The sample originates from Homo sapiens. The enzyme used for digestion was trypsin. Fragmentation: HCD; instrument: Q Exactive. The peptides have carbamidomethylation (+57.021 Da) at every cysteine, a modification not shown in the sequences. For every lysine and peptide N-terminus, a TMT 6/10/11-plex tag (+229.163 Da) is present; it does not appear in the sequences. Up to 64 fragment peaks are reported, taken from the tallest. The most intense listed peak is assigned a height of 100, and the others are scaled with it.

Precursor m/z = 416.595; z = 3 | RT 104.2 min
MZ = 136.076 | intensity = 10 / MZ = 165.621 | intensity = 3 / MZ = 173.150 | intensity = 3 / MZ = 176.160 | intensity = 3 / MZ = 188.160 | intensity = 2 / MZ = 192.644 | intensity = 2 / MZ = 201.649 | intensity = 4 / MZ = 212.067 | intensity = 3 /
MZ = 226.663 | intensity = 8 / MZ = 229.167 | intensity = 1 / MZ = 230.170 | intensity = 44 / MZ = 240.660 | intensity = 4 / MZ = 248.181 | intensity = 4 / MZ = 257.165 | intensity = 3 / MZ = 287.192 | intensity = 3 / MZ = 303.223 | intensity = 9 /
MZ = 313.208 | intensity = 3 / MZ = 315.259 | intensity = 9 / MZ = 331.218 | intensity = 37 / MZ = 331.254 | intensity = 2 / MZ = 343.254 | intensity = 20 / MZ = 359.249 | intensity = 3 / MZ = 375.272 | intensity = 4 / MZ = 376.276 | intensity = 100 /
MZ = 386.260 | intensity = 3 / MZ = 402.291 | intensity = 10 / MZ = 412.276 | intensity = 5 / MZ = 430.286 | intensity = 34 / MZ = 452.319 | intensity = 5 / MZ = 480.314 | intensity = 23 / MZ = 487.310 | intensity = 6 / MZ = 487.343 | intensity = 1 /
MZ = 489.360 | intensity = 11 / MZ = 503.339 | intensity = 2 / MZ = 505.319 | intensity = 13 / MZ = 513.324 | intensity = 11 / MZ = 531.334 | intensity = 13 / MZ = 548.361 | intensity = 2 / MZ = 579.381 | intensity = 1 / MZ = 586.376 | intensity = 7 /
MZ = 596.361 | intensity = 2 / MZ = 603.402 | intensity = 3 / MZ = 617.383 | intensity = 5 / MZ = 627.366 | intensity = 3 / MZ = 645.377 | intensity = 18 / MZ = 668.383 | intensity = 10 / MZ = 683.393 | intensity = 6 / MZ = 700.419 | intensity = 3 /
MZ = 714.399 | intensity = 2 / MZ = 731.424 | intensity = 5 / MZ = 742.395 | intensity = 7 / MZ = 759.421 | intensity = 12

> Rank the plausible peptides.
TVTNNLK, probability 98%

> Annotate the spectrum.
y1 = 376.276; y2 = 489.360; y3 = 603.402; b1 = 331.218; b2 = 430.286; b3 = 531.334; b4 = 645.377; b5 = 759.421; y1-NH3 = 359.249; y3-NH3 = 586.376; y4-NH3 = 700.419; b2-H2O = 412.276; b3-H2O = 513.324; b4-H2O = 627.366; b5-NH3 = 742.395; a1 = 303.223; a2 = 402.291; a3 = 503.339; a4 = 617.383; a5 = 731.424; cleaved tag = 230.170

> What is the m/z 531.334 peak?
m/z 531.334 corresponds to b3, i.e. the first 3 residues (TVT), charge 1+.

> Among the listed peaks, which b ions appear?
b1, b2, b3, b4 and b5.